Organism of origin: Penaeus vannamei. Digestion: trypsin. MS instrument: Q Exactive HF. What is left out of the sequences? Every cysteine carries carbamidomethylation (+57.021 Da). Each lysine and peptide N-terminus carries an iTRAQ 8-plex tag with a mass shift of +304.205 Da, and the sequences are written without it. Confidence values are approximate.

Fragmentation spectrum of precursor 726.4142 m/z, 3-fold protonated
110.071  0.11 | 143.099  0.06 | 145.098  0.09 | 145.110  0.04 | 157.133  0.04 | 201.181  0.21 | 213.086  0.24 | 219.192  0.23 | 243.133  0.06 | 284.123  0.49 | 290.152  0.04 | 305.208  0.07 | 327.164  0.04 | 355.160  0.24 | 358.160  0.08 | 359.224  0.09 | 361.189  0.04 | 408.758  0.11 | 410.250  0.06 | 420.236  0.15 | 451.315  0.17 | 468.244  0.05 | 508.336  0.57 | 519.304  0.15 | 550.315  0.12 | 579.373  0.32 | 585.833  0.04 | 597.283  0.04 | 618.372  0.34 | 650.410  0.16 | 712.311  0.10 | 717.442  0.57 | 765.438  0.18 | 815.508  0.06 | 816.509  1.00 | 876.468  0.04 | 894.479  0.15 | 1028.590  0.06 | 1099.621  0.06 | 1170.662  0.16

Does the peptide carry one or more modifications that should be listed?
The answer is no.

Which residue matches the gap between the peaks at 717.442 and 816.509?
The observed gap, 99.067, agrees with the residue mass of valine (V), 99.068.

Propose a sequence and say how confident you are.
DVVVVPDAALEDAAGK
Probability correct: 99%

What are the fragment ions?
- 816.509: b5
- 508.336: y2
- 717.442: b4
- 284.123: int PDA
- 618.372: b3
- 579.373: y3
- 355.160: int PDAA
- 213.086: int PD
- 765.438: y5
- 451.315: y1
- 1170.662: b9
- 650.410: y4
- 894.479: y6
- 519.304: b2
- 420.236: b1
- 358.160: int LED
- 305.208: intact tag
- 243.133: int LE
- 1099.621: b8
- 1028.590: b7
- 468.244: int PDAAL
- 597.283: int PDAALE
- 876.468: y6-H2O

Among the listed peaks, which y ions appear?
y1, y2, y3, y4, y5 and y6.